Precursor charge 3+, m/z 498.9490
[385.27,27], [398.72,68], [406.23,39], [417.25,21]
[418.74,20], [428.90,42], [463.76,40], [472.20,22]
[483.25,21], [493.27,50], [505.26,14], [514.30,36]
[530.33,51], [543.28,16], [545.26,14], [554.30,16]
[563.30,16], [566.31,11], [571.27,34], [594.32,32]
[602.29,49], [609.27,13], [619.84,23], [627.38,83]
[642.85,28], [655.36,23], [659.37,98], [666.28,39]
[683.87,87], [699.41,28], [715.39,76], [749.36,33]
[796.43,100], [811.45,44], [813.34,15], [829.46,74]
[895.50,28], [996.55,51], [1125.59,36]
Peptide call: KGALETVHEILER
ID confidence: 99%
Mods: none | Formula: C65H111N19O21 | Calculated mass: 1493.8202 Da | Mass error: +3.3 ppm | Explained intensity: 47% | Precursor neutral mass: 1493.825 Da | Stretches of unproven order: I10-R13
Ions assigned: y(6)^2 at 398.72, b(8)^2 at 418.74, b(9)^2 at 483.25, precursor-17^3 at 493.27, y(4) at 530.33, y(9)-18^2 at 554.30, y(9)^2 at 563.30, y(10)^2 at 619.84, y(11)^2 at 655.36, y(5) at 659.37, y(12)^2 at 683.87, b(7) at 699.41, y(6) at 796.43, y(7) at 895.50, y(8) at 996.55, y(9) at 1125.59

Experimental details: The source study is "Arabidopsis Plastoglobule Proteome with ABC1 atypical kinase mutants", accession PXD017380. The origin of the sample is Arabidopsis thaliana. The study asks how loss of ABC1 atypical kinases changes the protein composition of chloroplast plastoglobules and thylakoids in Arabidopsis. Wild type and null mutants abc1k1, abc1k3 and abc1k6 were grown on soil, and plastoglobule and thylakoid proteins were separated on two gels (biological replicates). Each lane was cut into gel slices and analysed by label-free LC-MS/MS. Experimental condition: strain: Col-0; time: 2.5 weeks growth; medium: soil, 16 hour photoperiod. The digest was prepared with trypsin. Measurements were performed with Q Exactive as the instrument.